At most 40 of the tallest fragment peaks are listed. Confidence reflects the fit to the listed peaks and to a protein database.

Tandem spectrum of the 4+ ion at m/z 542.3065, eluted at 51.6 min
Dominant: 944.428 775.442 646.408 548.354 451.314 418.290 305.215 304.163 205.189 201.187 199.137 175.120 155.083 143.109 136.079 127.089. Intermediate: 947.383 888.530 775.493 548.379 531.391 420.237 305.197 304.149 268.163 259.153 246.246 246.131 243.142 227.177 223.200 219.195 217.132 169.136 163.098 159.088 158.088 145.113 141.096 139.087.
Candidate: [iTRAQ8plex]-ILDELLQTC[Carbamidomethyl]IDPK[iTRAQ8plex] (confidence 0.99)
Mods: an iTRAQ 8-plex tag on the N-terminus, carbamidomethylation on C9 and an iTRAQ 8-plex tag on K13
Formula: C82[13C]14H164N22[15N]2O29S
Monoisotopic mass: 2165.2227 Da
Share of listed intensity explained: 21%
Bonds covered: 7 of 12
Protein match: von Willebrand factor (VWF, A0ABI7ZWC1)
Protein positions: 1253-1265
Species: Felis catus
Precursor neutral mass: 2165.197 Da
Stretches of unproven order: L6-D11
Annotated peaks: 418.290 (b1), 451.314 (y1), 531.391 (b2), 548.379 (y2), 646.408 (b3), 775.442 (b4), 888.530 (b5)

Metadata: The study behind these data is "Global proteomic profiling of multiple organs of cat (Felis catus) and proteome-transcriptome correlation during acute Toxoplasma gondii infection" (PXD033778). The sample originates from Felis catus. Sample details: time: 7 days post-infection. The peptides come from proteins digested with trypsin. Tandem mass spectra were obtained on TripleTOF 5600.